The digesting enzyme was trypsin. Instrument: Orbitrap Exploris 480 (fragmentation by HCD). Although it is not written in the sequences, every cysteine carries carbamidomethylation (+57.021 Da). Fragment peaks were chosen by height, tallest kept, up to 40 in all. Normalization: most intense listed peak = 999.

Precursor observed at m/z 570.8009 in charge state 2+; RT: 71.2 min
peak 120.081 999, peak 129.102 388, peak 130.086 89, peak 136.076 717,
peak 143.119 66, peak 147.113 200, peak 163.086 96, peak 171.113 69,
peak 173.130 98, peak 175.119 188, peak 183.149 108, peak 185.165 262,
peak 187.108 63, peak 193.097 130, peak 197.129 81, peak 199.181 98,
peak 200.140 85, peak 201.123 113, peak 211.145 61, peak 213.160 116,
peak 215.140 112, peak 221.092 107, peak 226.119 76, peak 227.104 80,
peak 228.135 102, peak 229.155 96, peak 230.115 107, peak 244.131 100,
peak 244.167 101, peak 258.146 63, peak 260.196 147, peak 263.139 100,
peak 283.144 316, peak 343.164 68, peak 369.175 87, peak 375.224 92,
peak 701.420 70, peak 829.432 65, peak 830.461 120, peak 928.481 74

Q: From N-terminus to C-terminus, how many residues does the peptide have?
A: Peptide length = 9 residues.

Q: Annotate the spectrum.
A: 120.081: imm F | 136.076: imm Y | 129.102: y1-H2O | 283.144: a2 | 185.165: int(LV-CO) | 147.113: y1 | 260.196: y2 | 830.461: y7 | 213.160: int(LV) | 228.135: int(NL) | 375.224: y3 | 130.086: y1-NH3 | 200.140: int(NL-CO) | 701.420: y6

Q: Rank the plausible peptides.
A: FYENLVDLK - 99%

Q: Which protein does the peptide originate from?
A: mRNA decay protein (NMD2, A0ABP0B856, Sporothrix eucalyptigena), residues 418 to 426 (other genes whose proteins hold it: 1).

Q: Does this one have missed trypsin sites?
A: Zero.

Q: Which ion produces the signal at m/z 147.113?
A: The identity of the m/z 147.113 peak is y1: the last residue (K), charge 1+.